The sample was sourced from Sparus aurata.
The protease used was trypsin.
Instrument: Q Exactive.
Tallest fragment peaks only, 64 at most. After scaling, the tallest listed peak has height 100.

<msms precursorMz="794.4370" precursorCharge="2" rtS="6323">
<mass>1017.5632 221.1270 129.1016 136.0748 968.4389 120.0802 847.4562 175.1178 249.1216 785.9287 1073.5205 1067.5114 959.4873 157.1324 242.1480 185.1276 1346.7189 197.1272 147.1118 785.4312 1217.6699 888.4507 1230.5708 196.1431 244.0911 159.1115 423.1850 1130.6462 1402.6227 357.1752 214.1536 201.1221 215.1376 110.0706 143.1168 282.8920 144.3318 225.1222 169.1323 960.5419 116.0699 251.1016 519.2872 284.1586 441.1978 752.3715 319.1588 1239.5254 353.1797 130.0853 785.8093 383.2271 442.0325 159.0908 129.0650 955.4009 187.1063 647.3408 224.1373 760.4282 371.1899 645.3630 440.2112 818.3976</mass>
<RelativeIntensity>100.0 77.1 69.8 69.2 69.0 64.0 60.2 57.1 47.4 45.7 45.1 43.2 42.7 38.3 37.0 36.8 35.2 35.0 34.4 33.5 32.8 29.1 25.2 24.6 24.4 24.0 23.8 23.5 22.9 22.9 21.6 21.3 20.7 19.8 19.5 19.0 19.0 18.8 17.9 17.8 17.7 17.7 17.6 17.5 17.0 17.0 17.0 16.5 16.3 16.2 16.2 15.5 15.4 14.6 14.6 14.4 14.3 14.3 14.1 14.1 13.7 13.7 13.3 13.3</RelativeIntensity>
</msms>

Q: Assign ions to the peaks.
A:
175.1178 y1
214.1536 a2
224.1373 b2-H2O
225.1222 b2-NH3
242.1480 b2
353.1797 b3-H2O
371.1899 b3
440.2112 b4-H2O
441.1978 b4-NH3
519.2872 y5
647.3408 y6
760.4282 y7
785.4312 precursor-H2O++
785.9287 precursor-H2O++ iso1
847.4562 y8
960.5419 y9
1017.5632 y10
1130.6462 y11
1217.6699 y12
1346.7189 y13

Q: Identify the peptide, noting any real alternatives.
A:
1. QLESLGISLQSSGIR: 0.99
Probably mixed in: LFEQLAGADQAISAR, 2+, precursor 795.42. Ions: y6 645.3630, y9 888.4507, y10 959.4873, b10 1073.5205